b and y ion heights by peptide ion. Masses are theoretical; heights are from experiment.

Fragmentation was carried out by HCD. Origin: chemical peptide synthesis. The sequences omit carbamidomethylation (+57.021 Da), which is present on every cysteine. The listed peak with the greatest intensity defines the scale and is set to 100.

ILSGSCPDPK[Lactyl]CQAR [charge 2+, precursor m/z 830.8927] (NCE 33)
175.119 <100>(y1+) 227.175 <81>(b2+) 246.156 <20>(y2+)
314.207 <15>(b3+) 371.229 <14>(b4+) 374.215 <29>(y3+)

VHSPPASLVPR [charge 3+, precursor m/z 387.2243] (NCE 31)
136.589 <3>(y2++) 175.119 <69>(y1+) 186.124 <9>(y3++)
211.113 <2>(b4++) 237.135 <24>(b2+) 242.666 <4>(y4++)
259.640 <6>(b5++) 272.172 <100>(y2+) 324.167 <13>(b3+)
370.227 <32>(y7++) 371.240 <89>(y3+) 421.219 <20>(b4+)
484.324 <37>(y4+) 571.356 <48>(y5+) 589.309 <18>(b6+)
642.393 <16>(y6+) 676.341 <14>(b7+) 789.425 <8>(b8+)

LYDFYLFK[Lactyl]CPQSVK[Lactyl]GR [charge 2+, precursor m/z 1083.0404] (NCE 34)
175.119 <44>(y1+) 232.140 <20>(y2+) 277.155 <34>(b2+)
392.182 <51>(b3+) 432.257 <23>(y3+) 539.250 <16>(b4+)
843.468 <100>(y7+)

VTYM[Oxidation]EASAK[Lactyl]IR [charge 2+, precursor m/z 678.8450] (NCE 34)
175.119 <100>(y1+) 201.123 <41>(b2+) 364.187 <15>(b3+)
559.356 <19>(y4+) 629.311 <44>(y10++) 646.388 <59>(y5+)
717.425 <76>(y6+) 846.468 <99>(y7+) 993.503 <23>(y8+)

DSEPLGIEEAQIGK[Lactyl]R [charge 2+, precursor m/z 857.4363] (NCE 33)
175.119 <18>(y1+) 203.066 <7>(b2+) 332.109 <5>(b3+)
375.235 <4>(y2+) 429.162 <5>(b4+) 432.257 <35>(y3+)
542.246 <2>(b5+) 545.341 <18>(y4+) 599.267 <9>(b6+)
643.359 <2>(y11++) 673.399 <16>(y5+) 691.886 <29>(y12++)
712.351 <5>(b7+) 744.436 <30>(y6+) 873.479 <35>(y7+)
1002.521 <100>(y8+) 1115.605 <27>(y9+) 1172.627 <98>(y10+)
1285.711 <22>(y11+) 1382.764 <31>(y12+)